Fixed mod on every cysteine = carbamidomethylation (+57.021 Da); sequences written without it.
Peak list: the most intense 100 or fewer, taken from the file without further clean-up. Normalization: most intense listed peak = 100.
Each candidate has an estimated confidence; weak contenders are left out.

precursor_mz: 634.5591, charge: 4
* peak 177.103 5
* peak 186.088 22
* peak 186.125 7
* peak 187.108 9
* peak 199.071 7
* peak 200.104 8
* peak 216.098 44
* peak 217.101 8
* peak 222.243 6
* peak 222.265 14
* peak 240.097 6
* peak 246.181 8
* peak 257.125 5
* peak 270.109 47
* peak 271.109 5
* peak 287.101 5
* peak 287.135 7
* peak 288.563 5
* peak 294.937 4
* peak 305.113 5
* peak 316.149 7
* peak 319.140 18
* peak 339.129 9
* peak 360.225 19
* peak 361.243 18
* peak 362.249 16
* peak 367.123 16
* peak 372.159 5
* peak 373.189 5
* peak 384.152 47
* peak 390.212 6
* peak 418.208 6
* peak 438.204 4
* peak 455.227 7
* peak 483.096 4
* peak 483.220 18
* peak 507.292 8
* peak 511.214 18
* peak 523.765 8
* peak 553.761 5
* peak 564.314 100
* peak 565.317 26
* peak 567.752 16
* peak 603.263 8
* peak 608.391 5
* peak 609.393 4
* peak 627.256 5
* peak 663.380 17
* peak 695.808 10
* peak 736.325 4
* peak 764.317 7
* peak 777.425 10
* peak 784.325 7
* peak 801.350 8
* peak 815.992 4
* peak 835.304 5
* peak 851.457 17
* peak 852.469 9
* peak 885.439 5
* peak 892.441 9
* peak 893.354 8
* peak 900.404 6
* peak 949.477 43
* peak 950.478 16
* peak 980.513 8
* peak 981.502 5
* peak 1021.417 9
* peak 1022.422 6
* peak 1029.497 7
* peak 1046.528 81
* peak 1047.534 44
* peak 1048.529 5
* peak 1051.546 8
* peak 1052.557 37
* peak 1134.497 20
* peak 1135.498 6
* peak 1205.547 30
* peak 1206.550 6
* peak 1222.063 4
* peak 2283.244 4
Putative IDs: none found

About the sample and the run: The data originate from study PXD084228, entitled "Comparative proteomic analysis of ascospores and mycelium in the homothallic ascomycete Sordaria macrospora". Taxon: Sordaria macrospora. Experimental condition: genotype: wild type; medium: SWG medium. Protease: trypsin. Run on Q Exactive HF, fragmented with HCD.